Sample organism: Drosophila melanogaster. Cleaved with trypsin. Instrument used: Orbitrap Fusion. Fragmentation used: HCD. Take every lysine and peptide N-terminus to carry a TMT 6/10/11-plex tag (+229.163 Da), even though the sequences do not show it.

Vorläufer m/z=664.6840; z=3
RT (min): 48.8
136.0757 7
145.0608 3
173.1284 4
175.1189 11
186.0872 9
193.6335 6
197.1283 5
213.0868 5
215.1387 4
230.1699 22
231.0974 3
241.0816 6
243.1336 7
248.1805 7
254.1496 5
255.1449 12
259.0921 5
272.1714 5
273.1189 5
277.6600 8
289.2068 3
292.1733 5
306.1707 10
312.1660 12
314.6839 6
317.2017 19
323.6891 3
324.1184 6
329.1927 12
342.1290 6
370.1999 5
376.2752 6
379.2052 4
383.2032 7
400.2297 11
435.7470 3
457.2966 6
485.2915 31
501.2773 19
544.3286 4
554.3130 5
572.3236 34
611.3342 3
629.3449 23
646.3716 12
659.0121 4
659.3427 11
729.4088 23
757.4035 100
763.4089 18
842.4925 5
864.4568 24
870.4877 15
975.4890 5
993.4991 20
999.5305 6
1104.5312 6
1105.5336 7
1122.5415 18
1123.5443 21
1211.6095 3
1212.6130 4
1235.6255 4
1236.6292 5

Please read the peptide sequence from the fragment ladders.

From precursor m/z 664.6840 and charge 3+, the neutral mass comes to 1991.030 Da.

Here is the y series, read from the C-terminus and starting from water plus a proton (19.018):
y1 175.1189: +156.1011 = R
y2 272.1714: +97.0525 = P
y3 329.1927: +57.0213 = G
y4 400.2297: +71.0370 = A
y5 501.2773: +101.0476 = T
y7 763.4089: +262.1316 = a gap, perhaps V + Y
y8 864.4568: +101.0479 = T
y9 993.4991: +129.0423 = E
y10 1122.5415: +129.0424 = E
y11 1235.6255: +113.0840 = L/I
Beyond the last y ion, up to the whole peptide (MH+): 756.41 = an unassigned stretch

b series, read from the N-terminus, starting from a proton (1.007):
b1 317.2017: +316.1944 = S with the terminal +229.16
b3 485.2915: +168.0898 = a gap, perhaps A + P
b4 572.3236: +87.0321 = S
b5 629.3449: +57.0213 = G
b6 757.4035: +128.0586 = Q
b7 870.4877: +113.0842 = L/I
b8 999.5305: +129.0428 = E

That gives S(168.0898 Da)SGQLEET(262.1316 Da)TAGPR; these steps do not settle the rest. Each L may be isoleucine.

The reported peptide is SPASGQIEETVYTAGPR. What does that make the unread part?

- PA: calculated 168.090, observed 168.0898
- VY: calculated 262.132, observed 262.1316
Its calculated mass is 1991.016 Da, and the precursor gives 1991.030.

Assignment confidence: 0.90
What each peak is: b6 at 757.4035, b4 at 572.3236, b3 at 485.2915, y8 at 864.4568, a6 at 729.4088, b5 at 629.3449, tag ion at 230.1699, y10 iso1 at 1123.5443, y9 at 993.4991, b1 at 317.2017, y5 at 501.2773, y10 at 1122.5415, y7 at 763.4089, b7 at 870.4877, y3-17 at 312.1660, y2-17 at 255.1449, y3 at 329.1927, y4 at 400.2297, y1 at 175.1189, int GQ at 186.0872, int IE at 243.1336, y10-18 iso1 at 1105.5336, y4-17 at 383.2032, immonium Y at 136.0757, y10-18 at 1104.5312, int EE-18 at 241.0816, b8 at 999.5305, a3 at 457.2966, y9-18 at 975.4890, int EE at 259.0921, b4-18 at 554.3130, int SGQ at 273.1189, int ET-18 at 213.0868, y2 at 272.1714, a7 at 842.4925, y11 iso1 at 1236.6292, a4 at 544.3286, y11 at 1235.6255, b10-18 iso1 at 1212.6130, int IE-28 at 215.1387, int SG at 145.0608, a1 at 289.2068, b5-18 at 611.3342, int ET at 231.0974, b10-18 at 1211.6095